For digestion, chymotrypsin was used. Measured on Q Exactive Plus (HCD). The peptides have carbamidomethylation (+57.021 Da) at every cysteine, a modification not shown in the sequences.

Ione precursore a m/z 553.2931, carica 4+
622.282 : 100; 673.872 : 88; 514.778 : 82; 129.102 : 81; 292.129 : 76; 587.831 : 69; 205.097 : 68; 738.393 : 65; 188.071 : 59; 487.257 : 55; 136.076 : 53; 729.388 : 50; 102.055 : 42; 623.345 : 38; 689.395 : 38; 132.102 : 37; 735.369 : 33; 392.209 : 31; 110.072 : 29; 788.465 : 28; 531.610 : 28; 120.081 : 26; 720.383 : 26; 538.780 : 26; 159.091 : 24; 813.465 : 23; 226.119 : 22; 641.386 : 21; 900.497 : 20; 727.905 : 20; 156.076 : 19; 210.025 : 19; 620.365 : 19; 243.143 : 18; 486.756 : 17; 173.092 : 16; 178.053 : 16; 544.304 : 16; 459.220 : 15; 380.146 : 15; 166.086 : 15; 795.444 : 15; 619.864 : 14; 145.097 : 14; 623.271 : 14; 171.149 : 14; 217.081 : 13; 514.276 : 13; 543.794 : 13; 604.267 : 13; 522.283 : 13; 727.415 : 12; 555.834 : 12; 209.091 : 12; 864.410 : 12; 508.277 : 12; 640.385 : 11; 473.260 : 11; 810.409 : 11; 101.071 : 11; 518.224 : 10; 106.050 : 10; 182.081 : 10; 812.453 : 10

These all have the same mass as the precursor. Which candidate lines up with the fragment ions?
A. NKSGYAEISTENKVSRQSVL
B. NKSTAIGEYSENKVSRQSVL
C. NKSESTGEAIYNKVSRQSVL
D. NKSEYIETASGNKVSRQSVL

Answer: D

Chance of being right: 0.99
Fragment matches:
mz,ion
622.28,b5
673.87,y13++
587.83,y11++
738.39,y14++
136.08,imm. Y
729.39,y14-H2O++
102.06,imm. E
623.35,y12++
689.40,y6
132.10,y1
735.37,b6
788.47,y7
226.12,b2-NH3
243.14,b2
459.22,b4
380.15,int SEY
604.27,b5-H2O
864.41,b7
101.07,imm. Q